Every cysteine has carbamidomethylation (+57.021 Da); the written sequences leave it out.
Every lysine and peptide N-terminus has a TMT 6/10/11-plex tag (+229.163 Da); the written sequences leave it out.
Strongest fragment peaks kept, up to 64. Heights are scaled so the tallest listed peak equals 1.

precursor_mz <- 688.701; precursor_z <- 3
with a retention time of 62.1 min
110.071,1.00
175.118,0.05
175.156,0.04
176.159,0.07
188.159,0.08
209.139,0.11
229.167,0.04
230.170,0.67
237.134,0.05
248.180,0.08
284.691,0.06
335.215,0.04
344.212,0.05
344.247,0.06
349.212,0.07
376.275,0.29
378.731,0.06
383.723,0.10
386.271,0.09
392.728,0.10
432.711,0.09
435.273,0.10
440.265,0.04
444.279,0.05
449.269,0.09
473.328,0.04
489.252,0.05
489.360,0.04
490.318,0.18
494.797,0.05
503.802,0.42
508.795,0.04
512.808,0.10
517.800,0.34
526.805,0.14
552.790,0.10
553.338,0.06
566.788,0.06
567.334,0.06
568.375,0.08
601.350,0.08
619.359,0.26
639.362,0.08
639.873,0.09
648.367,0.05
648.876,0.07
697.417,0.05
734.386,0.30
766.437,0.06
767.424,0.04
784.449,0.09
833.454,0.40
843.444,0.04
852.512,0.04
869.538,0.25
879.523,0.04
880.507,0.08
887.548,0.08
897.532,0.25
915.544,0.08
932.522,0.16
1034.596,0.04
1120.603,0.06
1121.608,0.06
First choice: RLS[+79.9663]ESLHVVDENK (very strong, 98%)
Modifications: phosphorylation on S3; Theoretical neutral mass: 2063.0818 Da; Source protein: Biorientation of chromosomes in cell division protein 1-like 1 (BOD1L1, Q8NFC6); Position in protein: 633-645; Observed mass: 2063.081 Da; Order taken from the database: L2-H7
Labelled peaks: 110.071 = H immonium, 209.139 = internal-HV-CO, 230.170 = cleaved tag, 237.134 = internal-HV, 284.691 = b3-H3PO4++, 349.212 = b4-H3PO4++, 376.275 = y1+, 386.271 = b1+, 392.728 = b5-H3PO4++, 432.711 = b5-H2O++, 449.269 = b6-H3PO4++, 489.252 = b6-H2O++, 490.318 = y2+, 517.800 = b7-H3PO4++, 566.788 = b7++, 567.334 = b8-H3PO4++, 568.375 = b3-H3PO4+, 601.350 = y3-H2O+, 619.359 = y3+, 697.417 = b4-H3PO4+, 734.386 = y4+, 784.449 = b5-H3PO4+, 833.454 = y5+, 897.532 = b6-H3PO4+, 932.522 = y6+, 1034.596 = b7-H3PO4+

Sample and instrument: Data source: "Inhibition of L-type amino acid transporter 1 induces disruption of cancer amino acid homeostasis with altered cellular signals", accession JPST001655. Sample from Homo sapiens. Conditions of this sample: material: biliary tract cancer cells; strain: KKU-100; time: 30 min; extract: Fe(III)-IMAC phosphopeptide enrichment. The digestion used trypsin. MS used: Q Exactive.